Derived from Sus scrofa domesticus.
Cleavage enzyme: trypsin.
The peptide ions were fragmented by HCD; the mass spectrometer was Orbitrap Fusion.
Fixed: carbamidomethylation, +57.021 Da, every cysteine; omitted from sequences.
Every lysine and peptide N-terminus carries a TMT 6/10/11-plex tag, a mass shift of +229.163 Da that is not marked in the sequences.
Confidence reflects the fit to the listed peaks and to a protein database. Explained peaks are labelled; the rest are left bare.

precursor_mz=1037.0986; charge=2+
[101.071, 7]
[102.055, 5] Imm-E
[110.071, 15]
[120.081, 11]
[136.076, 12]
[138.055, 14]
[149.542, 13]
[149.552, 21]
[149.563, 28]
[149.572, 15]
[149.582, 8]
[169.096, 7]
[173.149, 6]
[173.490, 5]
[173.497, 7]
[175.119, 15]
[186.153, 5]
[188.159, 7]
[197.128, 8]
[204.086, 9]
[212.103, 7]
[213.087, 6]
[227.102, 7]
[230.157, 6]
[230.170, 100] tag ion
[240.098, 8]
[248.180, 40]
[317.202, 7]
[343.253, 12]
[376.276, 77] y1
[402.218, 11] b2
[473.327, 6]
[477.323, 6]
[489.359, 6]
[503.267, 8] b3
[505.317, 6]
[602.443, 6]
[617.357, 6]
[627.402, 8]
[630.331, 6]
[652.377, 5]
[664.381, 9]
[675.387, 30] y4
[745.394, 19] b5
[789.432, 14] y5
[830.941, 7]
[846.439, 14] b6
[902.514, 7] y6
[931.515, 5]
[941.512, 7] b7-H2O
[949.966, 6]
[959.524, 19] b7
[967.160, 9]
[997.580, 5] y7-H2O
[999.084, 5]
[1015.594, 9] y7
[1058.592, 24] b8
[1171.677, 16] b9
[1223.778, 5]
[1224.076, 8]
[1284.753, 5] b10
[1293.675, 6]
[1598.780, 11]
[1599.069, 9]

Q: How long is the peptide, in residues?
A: Peptide length = 15 residues.

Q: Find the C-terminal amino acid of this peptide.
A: Residue: lysine (K).

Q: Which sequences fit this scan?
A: GDTLETLVLLNPSDK (confident, 99%)

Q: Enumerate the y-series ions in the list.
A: y1, y4, y5, y6 and y7.

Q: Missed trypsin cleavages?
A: No site was missed.